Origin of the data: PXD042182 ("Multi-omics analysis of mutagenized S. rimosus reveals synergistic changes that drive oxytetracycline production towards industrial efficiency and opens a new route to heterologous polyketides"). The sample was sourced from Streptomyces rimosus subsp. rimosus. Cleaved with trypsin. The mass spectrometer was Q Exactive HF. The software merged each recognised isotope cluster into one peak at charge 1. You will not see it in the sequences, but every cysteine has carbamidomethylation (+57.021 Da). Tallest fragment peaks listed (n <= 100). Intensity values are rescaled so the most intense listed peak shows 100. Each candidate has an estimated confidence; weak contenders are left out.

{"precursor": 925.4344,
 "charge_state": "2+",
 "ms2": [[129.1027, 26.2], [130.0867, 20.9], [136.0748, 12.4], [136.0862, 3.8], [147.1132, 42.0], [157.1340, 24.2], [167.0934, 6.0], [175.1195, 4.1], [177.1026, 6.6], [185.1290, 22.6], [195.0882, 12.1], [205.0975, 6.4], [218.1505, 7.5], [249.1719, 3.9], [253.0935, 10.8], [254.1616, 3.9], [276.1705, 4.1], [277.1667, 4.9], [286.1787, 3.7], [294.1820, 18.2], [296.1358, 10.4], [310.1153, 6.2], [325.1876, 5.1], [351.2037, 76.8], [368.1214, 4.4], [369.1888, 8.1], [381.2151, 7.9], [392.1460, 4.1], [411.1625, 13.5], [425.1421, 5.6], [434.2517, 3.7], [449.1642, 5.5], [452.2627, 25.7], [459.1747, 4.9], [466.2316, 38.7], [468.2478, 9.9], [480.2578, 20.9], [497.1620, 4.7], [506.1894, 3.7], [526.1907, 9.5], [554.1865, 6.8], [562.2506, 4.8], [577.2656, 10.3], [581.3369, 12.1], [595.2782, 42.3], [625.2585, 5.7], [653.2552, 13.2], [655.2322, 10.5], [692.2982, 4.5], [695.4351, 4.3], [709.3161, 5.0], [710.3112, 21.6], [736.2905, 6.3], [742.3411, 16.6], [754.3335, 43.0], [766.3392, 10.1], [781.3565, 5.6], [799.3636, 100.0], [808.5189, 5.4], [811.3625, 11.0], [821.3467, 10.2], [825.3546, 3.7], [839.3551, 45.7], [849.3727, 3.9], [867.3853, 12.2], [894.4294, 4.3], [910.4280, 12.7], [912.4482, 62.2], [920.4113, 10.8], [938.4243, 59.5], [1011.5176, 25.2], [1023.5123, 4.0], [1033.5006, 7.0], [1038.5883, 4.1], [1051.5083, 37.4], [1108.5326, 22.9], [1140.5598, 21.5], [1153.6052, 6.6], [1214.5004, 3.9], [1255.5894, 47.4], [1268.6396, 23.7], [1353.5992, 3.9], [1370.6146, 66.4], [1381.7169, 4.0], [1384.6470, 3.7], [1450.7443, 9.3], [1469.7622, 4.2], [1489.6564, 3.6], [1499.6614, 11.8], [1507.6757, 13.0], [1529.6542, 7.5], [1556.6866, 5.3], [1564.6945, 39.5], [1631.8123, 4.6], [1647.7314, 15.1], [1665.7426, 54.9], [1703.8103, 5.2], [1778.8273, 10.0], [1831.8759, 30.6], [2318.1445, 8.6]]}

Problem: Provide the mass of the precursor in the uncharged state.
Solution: The neutral mass is 1848.854 Da, from (m/z − 1.00728) × 2.

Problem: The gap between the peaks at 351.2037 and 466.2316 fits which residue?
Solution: The interval measures 115.0279 and matches aspartate (D), residue mass 115.0269.

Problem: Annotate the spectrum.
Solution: y1 +K 147.11, y2 +F 294.18, y3 +G 351.20, y4 +D 466.23, y6 +FE 742.34, y7 +G 799.36, y8 +I 912.45, y9 +V 1011.52, y10 +E 1140.56, y12 +DD 1370.61, y13 +H 1507.68, y13++ 754.33, y14 +G 1564.69, y15 +T 1665.74, y16 +L 1778.83, b2 +AL 185.13, b3 +T 286.18, b5 +GH 480.26, b7 +DD 710.31, b8 +E 839.36, b9 +V 938.42, b10 +I 1051.51, b11 +G 1108.53, b12 +F 1255.59, b13 +E 1384.65, b14 +D 1499.66, b15 +G 1556.69, y1-H2O 129.10, y1-NH3 130.09, y2-H2O 276.17, y7-H2O 781.36, y8-H2O 894.43, y12-NH3 1353.60, y13-H2O 1489.66, y15-H2O 1647.73, b4-H2O 325.19, b7-H2O 692.30, b8-H2O 821.35, b9-H2O 920.41, b10-H2O 1033.50, a2 157.13, a5 452.26, a8 811.36, a9 910.43, a10 1023.51, internal GH-CO 167.09, internal GF-CO 177.10, internal GH 195.09, internal GF 205.10, internal HD 253.09, internal TGH 296.14, internal GHD 310.12, internal HDD 368.12, internal FED 392.15, internal TGHD 411.16, internal GHDD 425.14, internal GFED 449.16, internal DDEV 459.17, internal HDDE 497.16

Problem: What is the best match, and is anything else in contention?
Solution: ALTGHDDEVIGFEDGFK [99%]